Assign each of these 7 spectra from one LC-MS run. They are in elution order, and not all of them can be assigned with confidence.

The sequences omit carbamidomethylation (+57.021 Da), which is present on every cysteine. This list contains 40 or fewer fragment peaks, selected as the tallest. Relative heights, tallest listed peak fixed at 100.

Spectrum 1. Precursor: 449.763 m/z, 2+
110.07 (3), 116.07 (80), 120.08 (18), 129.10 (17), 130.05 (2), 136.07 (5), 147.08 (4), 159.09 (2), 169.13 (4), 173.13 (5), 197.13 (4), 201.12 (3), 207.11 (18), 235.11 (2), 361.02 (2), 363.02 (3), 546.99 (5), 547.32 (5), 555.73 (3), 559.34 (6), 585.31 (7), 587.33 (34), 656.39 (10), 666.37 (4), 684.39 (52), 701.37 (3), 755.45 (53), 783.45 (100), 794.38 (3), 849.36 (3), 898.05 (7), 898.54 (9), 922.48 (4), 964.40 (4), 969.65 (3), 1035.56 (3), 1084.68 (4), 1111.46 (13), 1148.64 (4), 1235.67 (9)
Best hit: TMRVVPVP
Reliability: moderate
Marked peaks: 783.45 [b7], 116.07 [y1], 755.45 [a7], 684.39 [b6], 587.33 [b5], 656.39 [a6], 559.34 [a5], 666.37 [b6-H2O], 197.13 [y2-H2O]

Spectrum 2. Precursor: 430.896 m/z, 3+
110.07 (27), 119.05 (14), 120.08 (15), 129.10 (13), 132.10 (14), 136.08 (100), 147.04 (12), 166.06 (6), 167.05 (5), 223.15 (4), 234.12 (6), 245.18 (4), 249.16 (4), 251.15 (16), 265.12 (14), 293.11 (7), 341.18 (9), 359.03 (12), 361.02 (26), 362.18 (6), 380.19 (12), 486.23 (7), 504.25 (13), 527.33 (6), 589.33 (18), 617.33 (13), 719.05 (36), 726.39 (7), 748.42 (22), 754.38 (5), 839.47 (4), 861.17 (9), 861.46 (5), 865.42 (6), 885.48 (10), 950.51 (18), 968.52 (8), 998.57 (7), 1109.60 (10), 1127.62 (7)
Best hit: YELHPDKYIL
Reliability: very high
Marked peaks: 136.08 [immonium Y], 110.07 [immonium H], 748.42 [y6], 251.15 [int LH], 132.10 [y1], 265.12 [a2], 504.25 [int PDKY], 617.33 [int PDKYI], 380.19 [int ELH], 885.48 [y7], 1109.60 [y9-H2O], 341.18 [int PDK], 998.57 [y8], 293.11 [b2], 865.42 [b7-H2O], 362.18 [int ELH-H2O], 223.15 [int LH-CO], 245.18 [y2]

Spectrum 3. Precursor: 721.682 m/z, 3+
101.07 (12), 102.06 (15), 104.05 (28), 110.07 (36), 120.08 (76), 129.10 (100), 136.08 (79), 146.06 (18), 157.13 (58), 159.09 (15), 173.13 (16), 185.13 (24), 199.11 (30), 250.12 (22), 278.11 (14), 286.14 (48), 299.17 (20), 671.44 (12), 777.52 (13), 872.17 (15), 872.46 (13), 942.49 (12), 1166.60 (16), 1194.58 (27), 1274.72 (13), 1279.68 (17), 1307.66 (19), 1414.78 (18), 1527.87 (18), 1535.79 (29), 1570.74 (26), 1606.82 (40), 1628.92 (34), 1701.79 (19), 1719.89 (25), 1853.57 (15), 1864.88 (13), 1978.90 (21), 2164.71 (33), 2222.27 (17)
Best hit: AINYMAADGDFKIKCVAFE
Reliability: very low
Marked peaks: 136.08 [immonium Y], 120.08 [immonium F], 157.13 [a2], 104.05 [immonium M], 1570.74 [y14], 185.13 [b2], 1978.90 [y17], 299.17 [b3], 1701.79 [y15], 102.06 [immonium E], 1864.88 [y16]

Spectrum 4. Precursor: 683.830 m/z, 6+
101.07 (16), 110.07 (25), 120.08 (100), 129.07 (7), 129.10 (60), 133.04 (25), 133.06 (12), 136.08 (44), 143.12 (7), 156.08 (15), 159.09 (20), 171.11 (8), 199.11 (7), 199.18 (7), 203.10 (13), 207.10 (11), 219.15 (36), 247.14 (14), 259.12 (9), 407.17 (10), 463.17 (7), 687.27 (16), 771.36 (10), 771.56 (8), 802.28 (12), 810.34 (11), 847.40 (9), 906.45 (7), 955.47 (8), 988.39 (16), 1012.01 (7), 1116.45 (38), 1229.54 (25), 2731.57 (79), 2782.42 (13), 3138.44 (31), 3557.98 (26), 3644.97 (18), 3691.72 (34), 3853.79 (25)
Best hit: none found

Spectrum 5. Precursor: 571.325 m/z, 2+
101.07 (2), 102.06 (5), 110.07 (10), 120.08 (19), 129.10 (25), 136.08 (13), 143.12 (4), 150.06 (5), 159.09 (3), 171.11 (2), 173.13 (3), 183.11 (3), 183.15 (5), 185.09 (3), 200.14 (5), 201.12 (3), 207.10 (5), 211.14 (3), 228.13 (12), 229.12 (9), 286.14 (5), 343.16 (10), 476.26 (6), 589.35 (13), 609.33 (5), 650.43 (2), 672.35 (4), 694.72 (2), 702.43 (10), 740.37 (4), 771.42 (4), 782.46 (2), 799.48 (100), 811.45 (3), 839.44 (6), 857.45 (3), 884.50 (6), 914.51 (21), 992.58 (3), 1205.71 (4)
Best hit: GGIDPILRGLM
Reliability: very high
Marked peaks: 799.48 [y7], 914.51 [y8], 589.35 [y5], 228.13 [b3], 702.43 [y6], 343.16 [b4], 229.12 [int ID], 476.26 [y4], 183.15 [int PI-CO], 150.06 [y1], 286.14 [int GID], 200.14 [a3], 143.12 [int GI-CO], 211.14 [int PI], 201.12 [int ID-CO], 650.43 [int PILRGL], 171.11 [int GI], 782.46 [y7-NH3]

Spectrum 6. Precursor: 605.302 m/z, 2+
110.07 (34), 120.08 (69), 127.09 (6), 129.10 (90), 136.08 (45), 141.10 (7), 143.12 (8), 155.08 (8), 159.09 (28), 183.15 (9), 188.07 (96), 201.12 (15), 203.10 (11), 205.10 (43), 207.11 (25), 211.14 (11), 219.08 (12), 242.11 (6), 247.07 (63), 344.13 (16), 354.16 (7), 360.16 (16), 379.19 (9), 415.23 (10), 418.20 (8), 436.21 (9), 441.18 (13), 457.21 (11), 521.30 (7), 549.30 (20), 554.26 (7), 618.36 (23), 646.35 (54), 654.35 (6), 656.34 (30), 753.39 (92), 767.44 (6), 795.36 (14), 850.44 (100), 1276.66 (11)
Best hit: MDIPPPSGPLW
Reliability: very high
Marked peaks: 850.44 [y8], 753.39 [y7], 247.07 [b2], 205.10 [y1], 656.34 [y6], 159.09 [immonium W], 549.30 [int PPSGPL], 360.16 [b3], 795.36 [b8], 219.08 [a2], 211.14 [int IP], 457.21 [b4], 415.23 [y3], 183.15 [int IP-CO], 436.21 [int PPPSG], 379.19 [int PPPS], 155.08 [int GP], 554.26 [b5], 242.11 [int PSG], 127.09 [int GP-CO]

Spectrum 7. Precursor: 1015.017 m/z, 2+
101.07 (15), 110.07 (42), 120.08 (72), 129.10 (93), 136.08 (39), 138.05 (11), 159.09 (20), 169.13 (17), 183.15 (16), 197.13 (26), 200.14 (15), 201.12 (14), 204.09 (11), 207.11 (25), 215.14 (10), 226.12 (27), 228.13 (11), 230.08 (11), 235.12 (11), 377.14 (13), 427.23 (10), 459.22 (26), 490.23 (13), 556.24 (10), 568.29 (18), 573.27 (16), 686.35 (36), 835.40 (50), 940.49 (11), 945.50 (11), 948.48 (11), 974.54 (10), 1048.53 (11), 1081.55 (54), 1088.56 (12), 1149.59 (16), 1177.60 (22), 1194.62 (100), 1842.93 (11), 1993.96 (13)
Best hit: GYPHISVNNVLPVFDNLM
Reliability: low
Marked peaks: 1194.62 [b11], 120.08 [immonium F], 1081.55 [b10], 835.40 [y7], 110.07 [immonium H], 136.08 [immonium Y], 686.35 [int PVFDNL], 197.13 [int PV], 459.22 [int PVFD], 1177.60 [b11-NH3], 568.29 [b5], 169.13 [int PV-CO], 573.27 [int PVFDN], 200.14 [int NL-CO], 201.12 [int IS], 377.14 [int FDN], 490.23 [int FDNL], 940.49 [b17^2], 948.48 [y8], 230.08 [int DN], 228.13 [int NL], 235.12 [int PH], 427.23 [int VNNV]

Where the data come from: The sample comes from Mus musculus. The study asks whether raised plasma GLP-1 and PYY after bariatric surgery come from changes in gut hormone production. Peptides were profiled in stomach, intestinal regions and pancreas of mice after vertical sleeve gastrectomy or sham surgery. Conditions of this sample: extract: 80% acetonitrile supernatant, HLB solid phase extraction, reduced and alkylated peptides. No digest: the peptides were measured without adding a protease. The data come from Q Exactive.